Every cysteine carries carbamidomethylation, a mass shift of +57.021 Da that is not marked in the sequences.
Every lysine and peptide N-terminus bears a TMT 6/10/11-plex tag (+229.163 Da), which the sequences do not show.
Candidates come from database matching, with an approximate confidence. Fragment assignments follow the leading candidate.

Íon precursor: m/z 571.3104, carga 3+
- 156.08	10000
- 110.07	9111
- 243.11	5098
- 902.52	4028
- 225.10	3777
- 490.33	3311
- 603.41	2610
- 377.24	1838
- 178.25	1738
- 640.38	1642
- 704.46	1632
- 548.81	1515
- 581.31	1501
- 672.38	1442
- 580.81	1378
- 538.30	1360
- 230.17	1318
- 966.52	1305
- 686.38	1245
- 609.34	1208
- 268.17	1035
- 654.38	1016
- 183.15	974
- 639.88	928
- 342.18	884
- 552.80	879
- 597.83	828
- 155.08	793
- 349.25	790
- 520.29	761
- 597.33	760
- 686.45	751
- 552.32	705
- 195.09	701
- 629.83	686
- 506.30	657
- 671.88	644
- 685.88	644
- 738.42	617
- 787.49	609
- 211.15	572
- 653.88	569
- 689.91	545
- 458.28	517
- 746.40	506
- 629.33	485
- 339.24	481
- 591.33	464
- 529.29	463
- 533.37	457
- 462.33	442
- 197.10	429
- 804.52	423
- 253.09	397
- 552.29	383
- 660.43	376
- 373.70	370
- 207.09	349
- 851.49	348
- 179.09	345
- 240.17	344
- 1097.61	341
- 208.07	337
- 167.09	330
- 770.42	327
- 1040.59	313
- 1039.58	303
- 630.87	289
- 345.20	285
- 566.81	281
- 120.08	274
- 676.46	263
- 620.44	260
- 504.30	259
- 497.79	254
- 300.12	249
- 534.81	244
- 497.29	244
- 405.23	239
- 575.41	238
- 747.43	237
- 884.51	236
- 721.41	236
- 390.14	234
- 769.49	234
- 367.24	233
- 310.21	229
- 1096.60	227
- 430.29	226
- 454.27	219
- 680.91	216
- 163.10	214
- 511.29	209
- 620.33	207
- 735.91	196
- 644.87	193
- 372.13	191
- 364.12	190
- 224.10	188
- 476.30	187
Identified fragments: y1 (156.08); y2 (243.11); y3 (342.18); y5 (552.32); y6 (609.34); y7 (746.40); y7²⁺ (373.70); b1 (377.24); b2 (490.33); b3 (603.41); b4 (704.46); b5 (851.49); b6 (966.52); b7²⁺ (552.29); b8²⁺ (580.81); b9²⁺ (629.33); b10²⁺ (685.88); y2-H2O (225.10); y6-H2O (591.33); b4-H2O (686.45); b5-CH4SO (787.49); b6-CH4SO (902.52); b7-CH4SO (1039.58); b8-CH4SO (1096.60); b9-H2O²⁺ (620.33); a1 (349.25); a2 (462.33); a3 (575.41); a4 (676.46); internal GP (155.08); internal HG-CO (167.09); internal PL-CO (183.15); internal HG (195.09); internal PL (211.15); internal DH (253.09); internal GPL (268.17); internal PLV (310.21); internal TM(ox)D (364.12); internal GPLV (367.24); internal HGPL (405.23); imm(H) (110.07); imm(F) (120.08); tag ion (230.17); b8²⁺ 13C (581.31); b9²⁺ 13C (629.83); b7-CH4SO 13C (1040.59)
Peptide call: FLLTM(ox)DHGPLVSH
Estimated confidence: near certain
Lower-ranked matches: none
Elemental formula: C75[13C]4H123N18[15N]O21S
Calculated mass: 1710.8966 Da
Cleavages seen: 12 of 12
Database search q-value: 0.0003
Peptide ends: one end was not made by the enzyme
Order not shown by the fragments: none

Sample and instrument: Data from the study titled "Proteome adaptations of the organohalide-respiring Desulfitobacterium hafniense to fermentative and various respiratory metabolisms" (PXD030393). The origin of the sample is Desulfitobacterium hafniense DCB-2. Conditions of this sample: strain: DCB-2; material: cells; extract: OFF-Gel peptide fraction; fraction: 08. Digested with trypsin. Acquisition: HCD on Orbitrap Fusion Lumos.